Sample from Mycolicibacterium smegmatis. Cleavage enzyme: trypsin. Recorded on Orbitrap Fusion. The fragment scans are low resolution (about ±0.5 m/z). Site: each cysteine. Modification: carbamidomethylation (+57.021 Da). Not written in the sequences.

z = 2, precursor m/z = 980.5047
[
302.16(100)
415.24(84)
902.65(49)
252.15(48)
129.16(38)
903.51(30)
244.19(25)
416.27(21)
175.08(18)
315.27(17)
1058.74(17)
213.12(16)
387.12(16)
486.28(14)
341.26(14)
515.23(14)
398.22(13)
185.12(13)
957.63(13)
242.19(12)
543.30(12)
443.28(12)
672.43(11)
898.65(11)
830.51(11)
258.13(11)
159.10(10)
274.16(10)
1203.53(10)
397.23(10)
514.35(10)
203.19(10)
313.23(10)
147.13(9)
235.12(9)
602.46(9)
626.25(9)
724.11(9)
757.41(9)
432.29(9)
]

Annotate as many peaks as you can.
ion	m/z
y1-H2O	129.16
y1	147.13
W immonium	159.10
a2	175.08
b2-H2O	185.12
b2	203.19
y2	244.19
a3	274.16
b3	302.16
y3	315.27
b4-H2O	397.23
b4-NH3	398.22
b4	415.24
b4 isotope	416.27
y4	443.28
a5	486.28
b5	514.35
y13²⁺	724.11
y7	757.41
y9	957.63
b11	1203.53

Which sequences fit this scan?
SDVLVSTDWAESNLKAPK
Confidence: confident, 99%

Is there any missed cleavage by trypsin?
1 in total, after K15.

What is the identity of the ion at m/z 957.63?
The signal at m/z 957.63 corresponds to y9, namely the last 9 residues (AESNLKAPK), charge 1+.